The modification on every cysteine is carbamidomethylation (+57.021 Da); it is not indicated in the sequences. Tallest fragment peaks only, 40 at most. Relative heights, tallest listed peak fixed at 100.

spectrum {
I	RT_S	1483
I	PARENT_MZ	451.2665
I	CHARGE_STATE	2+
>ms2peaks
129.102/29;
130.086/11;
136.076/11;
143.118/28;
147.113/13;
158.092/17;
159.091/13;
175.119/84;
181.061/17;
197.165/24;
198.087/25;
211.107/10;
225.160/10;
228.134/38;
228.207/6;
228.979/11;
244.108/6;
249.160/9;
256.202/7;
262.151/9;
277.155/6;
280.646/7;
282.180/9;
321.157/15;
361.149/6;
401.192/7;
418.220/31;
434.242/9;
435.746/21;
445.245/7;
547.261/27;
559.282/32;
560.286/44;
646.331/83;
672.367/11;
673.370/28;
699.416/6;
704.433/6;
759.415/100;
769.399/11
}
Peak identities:
ion	m/z
y1 +R	175.119
y3 +GW	418.220
y4 +E	547.261
y5 +V	646.331
y6 +L	759.415
b2 +K(+14.02)L	256.202
y1-NH3	158.092
y3-NH3	401.192
a2	228.207
internal-GW	244.108
immonium W	159.091
Possible peptides:
  K(+14.02)LVEGWR, probability 0.90
PTMs: methylation on K1
Error: +0.3 ppm
Cleavages seen: 5 of 6
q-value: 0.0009
Precursor neutral mass: 900.518 Da
Residues whose order the peaks leave open: G5-W6

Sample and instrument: Sample conditions: organism: Metallosphaera javensis; material: whole cells; treatment: none (host monoculture). The peptides come from proteins digested with trypsin. The peptide ions were fragmented by HCD; the mass spectrometer was Orbitrap Exploris 480.